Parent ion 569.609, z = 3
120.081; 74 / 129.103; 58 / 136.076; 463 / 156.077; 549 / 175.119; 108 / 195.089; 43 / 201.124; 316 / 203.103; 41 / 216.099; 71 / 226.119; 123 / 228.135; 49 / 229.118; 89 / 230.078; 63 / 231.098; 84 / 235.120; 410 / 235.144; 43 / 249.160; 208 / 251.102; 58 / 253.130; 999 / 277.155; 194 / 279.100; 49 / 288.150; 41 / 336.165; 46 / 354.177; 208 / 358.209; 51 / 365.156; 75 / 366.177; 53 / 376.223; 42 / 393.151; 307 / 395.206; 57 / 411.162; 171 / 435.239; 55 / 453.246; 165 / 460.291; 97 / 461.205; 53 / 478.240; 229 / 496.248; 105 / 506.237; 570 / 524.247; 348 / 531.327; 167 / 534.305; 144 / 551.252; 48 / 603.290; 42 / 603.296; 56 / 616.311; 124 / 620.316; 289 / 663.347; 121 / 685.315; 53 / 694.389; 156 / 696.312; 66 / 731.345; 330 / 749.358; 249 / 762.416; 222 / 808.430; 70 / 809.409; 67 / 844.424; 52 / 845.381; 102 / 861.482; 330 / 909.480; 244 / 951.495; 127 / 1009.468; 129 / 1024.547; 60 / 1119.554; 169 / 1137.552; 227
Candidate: ESGHIPQLNDYVTPH (confident, 99%)
Formula: C75H111N21O25
Monoisotopic mass: 1705.8060 Da
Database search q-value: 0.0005
Cleavage: one end was not made by the enzyme
Stretches of unproven order: E1-H4, P6-Q7
Peaks accounted for:
mz,ion
136.08,immonium Y
156.08,y(1)
195.09,GH internal
201.12,VT internal
226.12,PQ internal
228.14,LN internal
230.08,ND internal
235.12,y(2)-H2O
251.10,DY-CO internal
253.13,y(2)
279.10,DY internal
336.17,y(3)-H2O
354.18,y(3)
393.15,b(4)-H2O
395.21,SGHI internal
411.16,b(4)
435.24,y(4)-H2O
453.25,y(4)
506.24,b(5)-H2O
524.25,b(5)
603.29,b(6)-H2O
616.31,y(5)
731.35,y(6)
749.36,b(7)
844.42,b(8)-H2O
845.38,y(7)

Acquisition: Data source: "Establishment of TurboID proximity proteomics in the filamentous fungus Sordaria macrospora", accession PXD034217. Material from Sordaria macrospora was analysed. Sample conditions: material: mycelium; medium: Sordaria Westergaard's medium with 50 nM biotin and 40 mg/L arginine; time: 4 days growth; treatment: biotin boost 10 µM, 30 min; extract: biotin affinity purification (Strep-Tactin). The sample was digested using trypsin. For these measurements the instrument was Q Exactive HF. Peaks come from MaxQuant's processed lists, in which most multiply charged fragments are given as 1+.